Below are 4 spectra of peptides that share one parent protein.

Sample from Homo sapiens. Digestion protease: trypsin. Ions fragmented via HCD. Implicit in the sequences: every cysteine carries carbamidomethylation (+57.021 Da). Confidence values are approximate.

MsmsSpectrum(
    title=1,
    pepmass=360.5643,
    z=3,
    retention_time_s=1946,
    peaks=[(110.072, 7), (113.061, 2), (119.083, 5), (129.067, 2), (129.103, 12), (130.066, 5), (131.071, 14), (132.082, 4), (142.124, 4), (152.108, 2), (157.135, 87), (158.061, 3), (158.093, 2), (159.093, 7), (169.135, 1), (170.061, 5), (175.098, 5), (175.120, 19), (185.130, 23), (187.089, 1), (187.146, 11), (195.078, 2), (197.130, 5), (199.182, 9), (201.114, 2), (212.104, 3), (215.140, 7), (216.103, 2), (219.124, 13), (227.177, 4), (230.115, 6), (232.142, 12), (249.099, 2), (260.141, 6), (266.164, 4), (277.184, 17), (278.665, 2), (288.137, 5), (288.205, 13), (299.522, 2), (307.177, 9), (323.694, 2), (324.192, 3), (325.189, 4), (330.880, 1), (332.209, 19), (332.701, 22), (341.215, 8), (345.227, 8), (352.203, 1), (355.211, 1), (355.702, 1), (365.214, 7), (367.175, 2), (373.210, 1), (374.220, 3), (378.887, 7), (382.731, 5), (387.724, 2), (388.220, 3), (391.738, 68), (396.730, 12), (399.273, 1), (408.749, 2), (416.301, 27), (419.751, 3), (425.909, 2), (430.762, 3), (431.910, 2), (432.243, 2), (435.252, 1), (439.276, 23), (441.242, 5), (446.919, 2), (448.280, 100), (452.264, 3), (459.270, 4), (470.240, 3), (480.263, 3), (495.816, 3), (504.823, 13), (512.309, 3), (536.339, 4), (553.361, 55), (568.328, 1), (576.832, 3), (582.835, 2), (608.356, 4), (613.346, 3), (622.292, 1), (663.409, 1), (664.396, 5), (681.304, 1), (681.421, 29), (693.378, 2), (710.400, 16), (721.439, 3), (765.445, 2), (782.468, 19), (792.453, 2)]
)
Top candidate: ALLTQHKIR (0.99)
Ions assigned: imm H (110.072), a2 (157.135), y1-NH3 (158.093), y1 (175.120), b2 (185.130), int(LT-CO) (187.146), int(LT-H2O) (197.130), int(LL-CO) (199.182), int(TQ-H2O) (212.104), int(LT) (215.140), int(LL) (227.177), int(TQ) (230.115), int(HK) (266.164), y4(2+) (277.184), y2 (288.205), y5-NH3(2+) (332.701), y5(2+) (341.215), int(TQH) (367.175), y6-H2O(2+) (382.731), y6(2+) (391.738), y3-NH3 (399.273), y3 (416.301), y7-H2O(2+) (439.276), y7(2+) (448.280), int(LTQH) (480.263), y8-H2O(2+) (495.816), y8(2+) (504.823), y4-NH3 (536.339), y4 (553.361), y5-NH3 (664.396), y5 (681.421), y6-NH3 (765.445), y6 (782.468)

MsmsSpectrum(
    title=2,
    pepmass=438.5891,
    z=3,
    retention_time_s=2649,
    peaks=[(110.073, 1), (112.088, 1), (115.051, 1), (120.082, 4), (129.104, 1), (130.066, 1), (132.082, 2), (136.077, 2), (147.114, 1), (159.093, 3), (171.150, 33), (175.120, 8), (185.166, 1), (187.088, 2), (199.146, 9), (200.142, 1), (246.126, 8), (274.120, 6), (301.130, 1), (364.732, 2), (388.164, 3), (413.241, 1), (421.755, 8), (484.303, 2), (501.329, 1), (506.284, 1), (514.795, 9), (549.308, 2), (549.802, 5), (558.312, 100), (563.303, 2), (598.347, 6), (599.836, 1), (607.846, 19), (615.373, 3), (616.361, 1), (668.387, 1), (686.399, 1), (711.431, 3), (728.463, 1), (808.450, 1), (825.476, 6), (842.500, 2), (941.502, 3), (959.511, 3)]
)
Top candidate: VVSWNINGIRR (0.99)
Ions assigned: imm R-NH3 (112.088), imm W (159.093), a2 (171.150), y1 (175.120), b2 (199.146), int(SW-CO) (246.126), int(SW) (274.120), int(WN) (301.130), y6(2+) (364.732), int(SWN) (388.164), y7-NH3(2+) (413.241), y7(2+) (421.755), y4-NH3 (484.303), y4 (501.329), y8-NH3(2+) (506.284), y8(2+) (514.795), y9-H2O(2+) (549.308), y9-NH3(2+) (549.802), y9(2+) (558.312), y5-NH3 (598.347), y10(2+) (607.846), y5 (615.373), y6-NH3 (711.431), y6 (728.463), y7-NH3 (825.476), y7 (842.500)

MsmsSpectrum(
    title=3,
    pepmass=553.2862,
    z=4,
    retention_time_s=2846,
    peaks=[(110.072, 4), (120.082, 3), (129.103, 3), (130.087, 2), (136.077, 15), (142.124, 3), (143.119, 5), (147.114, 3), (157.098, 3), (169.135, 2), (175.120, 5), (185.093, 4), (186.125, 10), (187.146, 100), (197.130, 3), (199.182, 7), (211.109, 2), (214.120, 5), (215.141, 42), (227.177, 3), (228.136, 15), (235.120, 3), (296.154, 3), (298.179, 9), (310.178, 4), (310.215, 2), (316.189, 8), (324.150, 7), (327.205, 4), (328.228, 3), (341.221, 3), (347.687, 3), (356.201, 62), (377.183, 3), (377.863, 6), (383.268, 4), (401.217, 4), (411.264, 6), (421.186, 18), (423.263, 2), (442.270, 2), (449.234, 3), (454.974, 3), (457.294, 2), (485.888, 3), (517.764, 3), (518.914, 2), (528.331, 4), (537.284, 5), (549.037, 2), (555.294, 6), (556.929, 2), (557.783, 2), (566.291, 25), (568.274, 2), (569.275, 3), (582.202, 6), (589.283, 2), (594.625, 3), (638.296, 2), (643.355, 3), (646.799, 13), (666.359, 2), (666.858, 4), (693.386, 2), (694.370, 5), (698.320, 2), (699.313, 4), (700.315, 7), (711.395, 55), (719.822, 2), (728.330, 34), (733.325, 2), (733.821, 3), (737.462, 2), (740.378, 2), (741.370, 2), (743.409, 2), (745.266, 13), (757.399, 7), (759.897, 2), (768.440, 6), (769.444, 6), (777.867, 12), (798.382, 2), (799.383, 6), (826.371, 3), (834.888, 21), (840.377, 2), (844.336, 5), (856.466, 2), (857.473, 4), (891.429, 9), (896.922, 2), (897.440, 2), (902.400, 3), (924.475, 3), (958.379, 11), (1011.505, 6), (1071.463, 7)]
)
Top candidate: TLTLIN[+0.9840]VYCPHADPGRPER (0.99)
Ions assigned: imm H (110.072), imm Y (136.077), y1 (175.120), a2 (187.146), b2-H2O (197.130), int(LI-CO) (199.182), b2 (215.141), int(LI) (227.177), int(PH) (235.120), b3-H2O (298.179), int(LTL-H2O) (310.215), b3 (316.189), int(LTL) (328.228), y6-NH3(2+) (347.687), y6(2+) (356.201), y10(3+) (377.863), y3 (401.217), b4-H2O (411.264), int(PHAD) (421.186), y8(2+) (449.234), y9(2+) (517.764), int(PGRPE) (537.284), y14(3+) (556.929), y10-NH3(2+) (557.783), y10(2+) (566.291), y15(3+) (594.625), y6-H2O (693.386), y6-NH3 (694.370), y6 (711.395), b13-H2O(2+) (741.370), y14-NH3(2+) (826.371), y14(2+) (834.888), y15(2+) (891.429)

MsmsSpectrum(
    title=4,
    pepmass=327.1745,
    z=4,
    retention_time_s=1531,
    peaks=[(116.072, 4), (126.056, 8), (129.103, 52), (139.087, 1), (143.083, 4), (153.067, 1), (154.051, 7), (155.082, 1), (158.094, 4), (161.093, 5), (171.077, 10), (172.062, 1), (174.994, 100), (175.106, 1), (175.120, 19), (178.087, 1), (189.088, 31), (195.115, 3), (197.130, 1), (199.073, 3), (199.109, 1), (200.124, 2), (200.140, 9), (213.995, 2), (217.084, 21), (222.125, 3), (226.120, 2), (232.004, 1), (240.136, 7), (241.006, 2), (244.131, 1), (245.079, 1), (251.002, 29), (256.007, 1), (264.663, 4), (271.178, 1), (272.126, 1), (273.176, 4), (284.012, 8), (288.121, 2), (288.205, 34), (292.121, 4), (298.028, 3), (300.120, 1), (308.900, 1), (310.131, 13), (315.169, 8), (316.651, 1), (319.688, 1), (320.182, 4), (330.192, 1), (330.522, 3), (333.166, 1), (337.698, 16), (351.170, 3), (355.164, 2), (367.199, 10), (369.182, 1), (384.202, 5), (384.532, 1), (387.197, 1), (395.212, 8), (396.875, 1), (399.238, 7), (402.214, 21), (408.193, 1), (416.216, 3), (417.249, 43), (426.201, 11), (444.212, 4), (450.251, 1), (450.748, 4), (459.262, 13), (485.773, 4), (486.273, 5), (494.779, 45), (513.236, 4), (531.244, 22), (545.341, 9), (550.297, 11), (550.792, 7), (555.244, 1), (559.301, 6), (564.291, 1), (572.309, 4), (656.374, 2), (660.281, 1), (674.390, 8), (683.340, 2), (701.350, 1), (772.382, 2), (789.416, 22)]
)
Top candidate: TSEAKDEKELR (0.99)
Ions assigned: y1-NH3 (158.094), a2 (161.093), b2-H2O (171.077), y1 (175.120), b2 (189.088), int(SE-H2O) (199.073), y3-H2O(2+) (200.124), int(AK) (200.140), int(SE) (217.084), int(KD) (244.131), int(DE) (245.079), y4-NH3(2+) (264.663), y2-NH3 (271.178), y4(2+) (273.176), int(SEA) (288.121), y2 (288.205), b3-H2O (300.120), int(AKD) (315.169), b6(2+) (316.651), y8(3+) (330.192), y5(2+) (337.698), y6(2+) (395.212), y3-H2O (399.238), y10(3+) (402.214), int(SEAK) (416.216), y3 (417.249), int(EAKD) (444.212), y7-H2O(2+) (450.251), y7-NH3(2+) (450.748), y7(2+) (459.262), y8-H2O(2+) (485.773), y8(2+) (494.779), y4 (545.341), y9-H2O(2+) (550.297), y9-NH3(2+) (550.792), y9(2+) (559.301), y5-H2O (656.374), y5 (674.390), y6 (789.416)

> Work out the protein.
DNA-(apurinic or apyrimidinic site) endonuclease 2 (APEX2, Q9UBZ4).

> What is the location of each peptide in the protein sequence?
VVSWNINGIRR (4-14), ALLTQHKIR (133-141), TLTLINVYCPHADPGRPER (149-167), TSEAKDEKELR (442-452).

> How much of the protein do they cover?
The sequence coverage is 50 of 518 residues, equal to 10%.